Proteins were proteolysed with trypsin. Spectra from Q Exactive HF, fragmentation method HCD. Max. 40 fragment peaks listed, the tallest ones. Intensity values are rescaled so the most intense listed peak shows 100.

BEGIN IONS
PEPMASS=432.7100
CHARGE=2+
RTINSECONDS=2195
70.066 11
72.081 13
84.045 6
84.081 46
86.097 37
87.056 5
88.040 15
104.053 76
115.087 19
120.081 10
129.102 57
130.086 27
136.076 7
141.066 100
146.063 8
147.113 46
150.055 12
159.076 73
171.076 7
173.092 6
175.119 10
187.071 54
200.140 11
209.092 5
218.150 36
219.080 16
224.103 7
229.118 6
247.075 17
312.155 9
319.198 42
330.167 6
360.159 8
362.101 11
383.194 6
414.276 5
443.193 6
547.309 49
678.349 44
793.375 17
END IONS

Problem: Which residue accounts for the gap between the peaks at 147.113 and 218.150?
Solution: The spacing comes out at 71.037. That corresponds to alanine (A), residue mass 71.037.

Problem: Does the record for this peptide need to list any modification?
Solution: None.

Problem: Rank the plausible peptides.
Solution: ADMDLTAK (almost certain, 99%)

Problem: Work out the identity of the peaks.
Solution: imm K-NH3 (84.08); imm L/I (86.10); imm D (88.04); imm M (104.05); y1-H2O+ (129.10); y1-NH3+ (130.09); y1+ (147.11); a2+ (159.08); int TA (173.09); b2+ (187.07); y2-H2O+ (200.14); y2+ (218.15); int DM-CO (219.08); int DL (229.12); int DM (247.08); int DLT-H2O (312.16); y3+ (319.20); int DLT (330.17); int MDL (360.16); int DMD (362.10); y4-H2O+ (414.28); y5+ (547.31); y6+ (678.35); y7+ (793.38)

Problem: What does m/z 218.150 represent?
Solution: Identity of m/z 218.150: y2+ - the last 2 residues (AK), charge 1+.

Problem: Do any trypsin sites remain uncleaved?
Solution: Missed cleavages: none.